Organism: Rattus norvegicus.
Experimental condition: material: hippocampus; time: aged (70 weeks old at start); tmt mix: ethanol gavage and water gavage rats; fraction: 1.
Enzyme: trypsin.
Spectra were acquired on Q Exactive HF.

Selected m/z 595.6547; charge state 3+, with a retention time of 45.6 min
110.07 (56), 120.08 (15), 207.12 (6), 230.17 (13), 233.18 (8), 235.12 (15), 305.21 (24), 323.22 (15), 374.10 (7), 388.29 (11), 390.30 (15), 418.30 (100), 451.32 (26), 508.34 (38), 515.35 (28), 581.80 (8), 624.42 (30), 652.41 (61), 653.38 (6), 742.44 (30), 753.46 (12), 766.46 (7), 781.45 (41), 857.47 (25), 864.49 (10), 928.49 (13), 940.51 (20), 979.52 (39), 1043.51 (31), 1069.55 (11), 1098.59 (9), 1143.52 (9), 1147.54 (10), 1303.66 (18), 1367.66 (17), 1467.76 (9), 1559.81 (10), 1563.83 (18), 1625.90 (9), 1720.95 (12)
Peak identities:
ion	m/z
y1	451.32
y2	508.34
y4	742.44
y5	857.47
y9	1367.66
b1	418.30
b2	515.35
b3	652.41
b4	781.45
b5	928.49
b6	1043.51
y6-CH4SO	940.51
y7-CH4SO	1069.55
y9-CH4SO	1303.66
b5-CH4SO	864.49
b6-CH4SO	979.52
a1	390.30
a3	624.42
a4	753.46
internal PH-CO	207.12
internal PH	235.12
imm H	110.07
imm F	120.08
intact tag	305.21
Assignment: (+304.21)-LPHEM(+15.99)DFSGK(+304.21) - 99%
Formula: C67[13C]14H127N15[15N]4O23S | Calculated monoisotopic mass: 1783.9424 Da | Backbone bonds with an ion: 8 of 9